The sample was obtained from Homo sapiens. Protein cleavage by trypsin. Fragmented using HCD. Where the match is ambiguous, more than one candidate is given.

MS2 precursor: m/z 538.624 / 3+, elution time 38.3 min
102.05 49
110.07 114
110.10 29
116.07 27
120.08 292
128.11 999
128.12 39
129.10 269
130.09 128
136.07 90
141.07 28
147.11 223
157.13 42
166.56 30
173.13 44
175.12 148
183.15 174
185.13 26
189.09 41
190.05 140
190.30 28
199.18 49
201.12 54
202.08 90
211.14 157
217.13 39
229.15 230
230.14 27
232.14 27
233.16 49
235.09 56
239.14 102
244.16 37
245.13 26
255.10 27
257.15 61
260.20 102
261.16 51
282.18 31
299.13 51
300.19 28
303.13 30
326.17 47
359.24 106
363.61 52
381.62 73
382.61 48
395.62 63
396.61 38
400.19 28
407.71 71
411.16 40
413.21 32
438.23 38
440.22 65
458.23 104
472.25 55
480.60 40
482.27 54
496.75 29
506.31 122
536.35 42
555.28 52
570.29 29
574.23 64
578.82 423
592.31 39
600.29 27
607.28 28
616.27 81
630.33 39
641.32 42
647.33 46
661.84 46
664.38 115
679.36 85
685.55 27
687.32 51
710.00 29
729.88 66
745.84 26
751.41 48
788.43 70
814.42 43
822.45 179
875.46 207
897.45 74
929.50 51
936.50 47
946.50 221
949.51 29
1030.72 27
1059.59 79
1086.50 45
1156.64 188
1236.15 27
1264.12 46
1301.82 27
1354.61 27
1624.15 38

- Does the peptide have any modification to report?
  Yes. The peptide carries the following: acetylation on the N-terminus.

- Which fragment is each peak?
  Imm-H 110.07, a1 128.11, y1-H2O 129.10, y1-NH3 130.09, Imm-Y 136.07, y1 147.11, PL-CO internal 183.15, TS internal 189.09, SN internal 202.08, PL internal 211.14, a2 229.15, b2-H2O 239.14, b2 257.15, y2 260.20, PLA internal 282.18, SNP internal 299.13, TSN internal 303.13, b3-H2O 326.17, y7^2 438.23, b4-H2O 440.22, b4 458.23, y4 536.35, b5 555.28, y10^2 578.82, y12^2 679.36, y13^2 729.88, y6 788.43, y7 875.46, y8 946.50, y9 1059.59, y10 1156.64

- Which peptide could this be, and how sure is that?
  {"[+42.0106]-LTSNPLASHDYILK": "99%"}